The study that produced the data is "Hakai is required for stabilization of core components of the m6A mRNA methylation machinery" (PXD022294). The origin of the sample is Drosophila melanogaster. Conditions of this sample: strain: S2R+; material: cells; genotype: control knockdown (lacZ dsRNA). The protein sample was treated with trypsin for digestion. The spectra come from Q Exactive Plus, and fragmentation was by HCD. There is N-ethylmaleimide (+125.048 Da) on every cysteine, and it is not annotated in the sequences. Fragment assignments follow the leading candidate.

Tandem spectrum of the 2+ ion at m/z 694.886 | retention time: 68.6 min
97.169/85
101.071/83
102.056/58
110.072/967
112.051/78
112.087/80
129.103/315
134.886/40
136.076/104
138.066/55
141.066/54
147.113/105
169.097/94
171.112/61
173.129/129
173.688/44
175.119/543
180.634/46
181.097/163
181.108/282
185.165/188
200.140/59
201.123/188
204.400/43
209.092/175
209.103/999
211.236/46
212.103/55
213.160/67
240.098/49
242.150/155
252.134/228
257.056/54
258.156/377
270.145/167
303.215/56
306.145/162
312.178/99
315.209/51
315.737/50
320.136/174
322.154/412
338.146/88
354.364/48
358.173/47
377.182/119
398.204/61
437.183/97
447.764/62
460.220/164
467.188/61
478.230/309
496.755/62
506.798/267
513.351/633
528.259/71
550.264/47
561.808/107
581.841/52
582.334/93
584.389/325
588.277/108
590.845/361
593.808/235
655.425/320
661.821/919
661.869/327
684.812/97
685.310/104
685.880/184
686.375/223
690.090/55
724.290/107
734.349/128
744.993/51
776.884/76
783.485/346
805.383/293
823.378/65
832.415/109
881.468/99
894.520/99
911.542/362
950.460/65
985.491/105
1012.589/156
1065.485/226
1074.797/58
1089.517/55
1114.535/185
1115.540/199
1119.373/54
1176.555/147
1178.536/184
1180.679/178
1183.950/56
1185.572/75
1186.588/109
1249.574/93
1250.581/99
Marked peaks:
* 175.12 = y1
* 303.22 = y2
* 513.35 = y4
* 584.39 = y5
* 655.43 = y6
* 783.49 = y7
* 911.54 = y8
* 1012.59 = y9
* 506.80 = y9^2
* 1180.68 = y11
* 590.85 = y11^2
* 209.09 = b2
* 306.15 = b3
* 377.18 = b4
* 478.23 = b5
* 734.35 = b7
* 805.38 = b8
* 894.52 = y8-NH3
* 447.76 = y8-NH3^2
* 581.84 = y11-H2O^2
* 582.33 = y11-NH3^2
* 460.22 = b5-H2O
* 588.28 = b6-H2O
* 181.10 = a2
* 685.88 = prec-H2O^2
* 686.38 = prec-NH3^2
* 252.13 = internal PAT-H2O
* 270.15 = internal PAT
* 358.17 = internal TQQ
* 398.20 = internal PATQ
* 101.07 = imm(Q)
* 112.09 = imm(R-NH3)
Proposed peptide: (pyro)-QPPATQQAAPLKR
Certainty: 99%
PTMs: cyclisation to pyroglutamate on the N-terminus; Molecular formula: C61H101N19O18; Theoretical neutral mass: 1387.7572 Da; Matched intensity: 39%; Residues the ladder does not order: Q1-P2, P10-L11